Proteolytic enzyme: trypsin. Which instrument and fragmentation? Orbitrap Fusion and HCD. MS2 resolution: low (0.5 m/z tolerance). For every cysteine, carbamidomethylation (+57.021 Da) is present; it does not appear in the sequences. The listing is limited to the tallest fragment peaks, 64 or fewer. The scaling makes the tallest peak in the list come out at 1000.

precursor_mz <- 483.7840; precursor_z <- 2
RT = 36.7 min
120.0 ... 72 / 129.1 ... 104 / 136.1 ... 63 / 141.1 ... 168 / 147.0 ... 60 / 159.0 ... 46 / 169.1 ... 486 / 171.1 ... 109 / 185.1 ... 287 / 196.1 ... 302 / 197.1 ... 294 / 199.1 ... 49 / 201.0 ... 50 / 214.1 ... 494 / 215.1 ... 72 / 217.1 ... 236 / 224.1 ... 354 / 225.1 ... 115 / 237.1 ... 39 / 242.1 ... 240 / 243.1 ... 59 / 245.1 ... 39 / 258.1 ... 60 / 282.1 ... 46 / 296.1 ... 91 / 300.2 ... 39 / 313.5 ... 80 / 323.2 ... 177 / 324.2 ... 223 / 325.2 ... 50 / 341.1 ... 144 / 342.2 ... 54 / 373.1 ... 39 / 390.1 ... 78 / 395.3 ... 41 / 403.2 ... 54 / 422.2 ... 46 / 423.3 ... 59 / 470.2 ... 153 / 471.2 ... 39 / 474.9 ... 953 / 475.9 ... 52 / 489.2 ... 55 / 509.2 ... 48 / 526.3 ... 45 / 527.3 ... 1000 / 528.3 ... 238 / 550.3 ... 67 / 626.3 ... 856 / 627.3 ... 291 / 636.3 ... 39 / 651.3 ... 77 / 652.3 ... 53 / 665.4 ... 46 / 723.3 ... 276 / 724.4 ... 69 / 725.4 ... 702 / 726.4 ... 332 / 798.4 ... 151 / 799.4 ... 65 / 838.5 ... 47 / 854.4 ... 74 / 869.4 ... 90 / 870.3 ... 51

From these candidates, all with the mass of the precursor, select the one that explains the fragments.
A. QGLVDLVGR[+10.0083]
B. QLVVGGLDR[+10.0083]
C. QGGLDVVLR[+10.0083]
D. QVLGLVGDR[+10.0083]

(B)
The b and y ion matches total 6 for A, 10 for B, 5 for C and 6 for D.

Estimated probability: 0.99
Peak assignments: 185.1 [y1]; 214.1 [a2]; 224.1 [b2-H2O]; 242.1 [b2]; 282.1 [y2-H2O]; 300.2 [y2]; 323.2 [b3-H2O]; 324.2 [b3-NH3]; 341.1 [b3]; 422.2 [b4-H2O]; 423.3 [b4-NH3]; 470.2 [y4]; 471.2 [y4 M+1]; 474.9 [parent-H2O^2+]; 509.2 [y5-H2O]; 526.3 [a6]; 527.3 [y5]; 528.3 [y5 M+1]; 626.3 [y6]; 627.3 [y6 M+1]; 725.4 [y7]; 726.4 [y7 M+1]; 838.5 [y8]